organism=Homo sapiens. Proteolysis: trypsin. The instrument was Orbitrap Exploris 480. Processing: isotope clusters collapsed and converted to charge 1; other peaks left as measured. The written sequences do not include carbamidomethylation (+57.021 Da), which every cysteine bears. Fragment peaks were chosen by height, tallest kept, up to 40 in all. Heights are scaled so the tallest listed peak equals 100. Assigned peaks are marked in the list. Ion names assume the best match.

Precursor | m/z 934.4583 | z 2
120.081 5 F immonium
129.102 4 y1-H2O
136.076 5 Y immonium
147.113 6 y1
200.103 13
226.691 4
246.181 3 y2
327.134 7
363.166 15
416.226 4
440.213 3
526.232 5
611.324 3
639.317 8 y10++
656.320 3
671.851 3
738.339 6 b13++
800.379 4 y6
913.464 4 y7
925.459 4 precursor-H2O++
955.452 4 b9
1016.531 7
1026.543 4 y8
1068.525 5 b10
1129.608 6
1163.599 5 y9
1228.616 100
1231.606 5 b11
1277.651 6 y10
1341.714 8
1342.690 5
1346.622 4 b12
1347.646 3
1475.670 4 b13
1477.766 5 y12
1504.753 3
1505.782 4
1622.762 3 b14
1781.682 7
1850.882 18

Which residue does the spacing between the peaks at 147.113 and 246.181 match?
The spacing comes out at 99.068. That corresponds to valine (V), residue mass 99.068.

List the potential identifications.
SSSESLNHLLYDEFVK
ID confidence: 99%

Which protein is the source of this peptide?
DNA-dependent protein kinase catalytic subunit (PRKDC, P78527), residues 555 to 570.